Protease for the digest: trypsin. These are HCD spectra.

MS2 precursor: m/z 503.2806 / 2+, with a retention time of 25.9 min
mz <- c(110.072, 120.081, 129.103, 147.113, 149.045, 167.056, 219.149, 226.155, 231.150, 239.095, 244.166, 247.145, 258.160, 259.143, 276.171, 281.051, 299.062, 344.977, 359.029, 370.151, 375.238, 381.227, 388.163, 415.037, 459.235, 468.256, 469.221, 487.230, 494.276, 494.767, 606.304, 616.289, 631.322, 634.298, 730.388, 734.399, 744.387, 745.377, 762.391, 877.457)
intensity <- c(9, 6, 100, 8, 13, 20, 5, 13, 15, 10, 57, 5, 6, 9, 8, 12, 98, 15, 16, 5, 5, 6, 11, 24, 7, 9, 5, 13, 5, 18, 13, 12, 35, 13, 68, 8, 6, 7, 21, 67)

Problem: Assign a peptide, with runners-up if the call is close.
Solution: KFVYSHPK
Posterior probability: 0.99

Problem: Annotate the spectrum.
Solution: [(110.072, "Imm-H"), (120.081, "Imm-F"), (129.103, "y1-H2O"), (147.113, "y1"), (219.149, "internal FV-CO"), (226.155, "y2-H2O"), (244.166, "y2"), (247.145, "internal FV"), (258.160, "b2-H2O"), (259.143, "b2-NH3"), (276.171, "b2"), (370.151, "internal YSH-H2O"), (375.238, "b3"), (381.227, "y3"), (388.163, "internal YSH"), (468.256, "y4"), (487.230, "internal VYSH"), (494.276, "p-H2O²⁺"), (494.767, "p-NH3²⁺"), (631.322, "y5"), (730.388, "y6"), (734.399, "a6"), (744.387, "b6-H2O"), (762.391, "b6"), (877.457, "y7")]

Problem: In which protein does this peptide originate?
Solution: Fanconi anemia group M protein (FANCM, Q8IYD8), residues 442 to 449.